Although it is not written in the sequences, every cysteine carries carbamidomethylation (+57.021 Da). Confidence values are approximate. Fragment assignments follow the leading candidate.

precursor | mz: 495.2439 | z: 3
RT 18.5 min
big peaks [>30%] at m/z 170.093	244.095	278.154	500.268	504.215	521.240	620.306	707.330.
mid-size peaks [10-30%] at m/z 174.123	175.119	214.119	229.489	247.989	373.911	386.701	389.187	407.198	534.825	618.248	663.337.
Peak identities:
y4	521.240
y5	620.306
y2	278.154
b4	500.268
y6	707.330
int. NE	244.095
y4-NH3	504.215
b5	663.337
y3	407.198
int. VN	214.119
b6(2+)	389.187
Peptide: KIEEYNSVNEMK
Confidence: very high, 99%
Runners-up: none found
Modified residues: none; Molecular formula: C63H102N16O23S; Theoretical neutral mass: 1482.7024 Da; Mass error: +5.0 ppm; Matched intensity: 70%; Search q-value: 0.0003; Neutral mass: 1482.710 Da; Stretches of unproven order: K1-E4, M11-K12

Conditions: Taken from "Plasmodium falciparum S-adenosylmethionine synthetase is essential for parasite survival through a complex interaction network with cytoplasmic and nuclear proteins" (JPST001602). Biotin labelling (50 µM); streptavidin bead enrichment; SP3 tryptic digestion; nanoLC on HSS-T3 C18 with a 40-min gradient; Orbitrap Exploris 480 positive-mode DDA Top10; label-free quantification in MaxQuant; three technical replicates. Proteins were proteolysed with trypsin. Peptide fragmentation: HCD.